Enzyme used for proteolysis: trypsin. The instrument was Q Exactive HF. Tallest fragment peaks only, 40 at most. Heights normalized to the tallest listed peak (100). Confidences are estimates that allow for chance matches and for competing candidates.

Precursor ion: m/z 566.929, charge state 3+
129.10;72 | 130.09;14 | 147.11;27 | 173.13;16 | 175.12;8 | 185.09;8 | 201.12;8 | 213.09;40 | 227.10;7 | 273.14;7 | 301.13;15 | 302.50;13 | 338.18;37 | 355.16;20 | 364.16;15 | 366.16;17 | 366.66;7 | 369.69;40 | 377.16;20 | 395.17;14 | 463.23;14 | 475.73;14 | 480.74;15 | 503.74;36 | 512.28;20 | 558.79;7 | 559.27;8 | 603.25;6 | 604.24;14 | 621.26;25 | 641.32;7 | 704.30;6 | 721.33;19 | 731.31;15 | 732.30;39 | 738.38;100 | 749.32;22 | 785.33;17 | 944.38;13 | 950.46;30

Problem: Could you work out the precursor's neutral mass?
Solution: 1697.765 Da, the result of (m/z minus 1.00728) times 3.

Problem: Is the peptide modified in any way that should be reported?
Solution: No, none to report.

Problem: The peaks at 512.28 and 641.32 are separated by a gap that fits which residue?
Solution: The gap amounts to 129.04; the matching residue is glutamate (E) at residue mass 129.04.

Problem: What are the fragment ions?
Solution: 738.38 = y6 | 129.10 = y1-18 | 369.69 = y6^2 | 213.09 = int PD | 732.30 = b6-17 | 950.46 = y8 | 147.11 = y1 | 621.26 = b5 | 749.32 = b6 | 377.16 = b3-18 | 512.28 = y4 | 355.16 = int PEQ | 721.33 = y12^2 | 366.16 = b6-18^2 | 731.31 = b6-18 | 364.16 = int EHP | 475.73 = y8^2 | 130.09 = y1-17 | 463.23 = int PEHV | 604.24 = b5-17 | 395.17 = b3 | 944.38 = b8-17 | 185.09 = int PD-28 | 366.66 = b6-17^2 | 227.10 = int PE | 641.32 = y5 | 603.25 = b5-18

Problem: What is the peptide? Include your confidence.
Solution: QEHPEQPDPEHVEK (confident)

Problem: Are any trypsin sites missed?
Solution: There are none.

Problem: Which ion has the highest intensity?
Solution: m/z 738.38, ion y6, the last 6 residues (PEHVEK), charge 1+.

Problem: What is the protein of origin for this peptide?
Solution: Glucosidase II subunit alpha (A0A7M6URH4), residues 175 to 188.

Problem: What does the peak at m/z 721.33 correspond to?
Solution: Ion y12^2 is the peak at m/z 721.33: the last 12 residues (HPEQPDPEHVEK), charge 2+.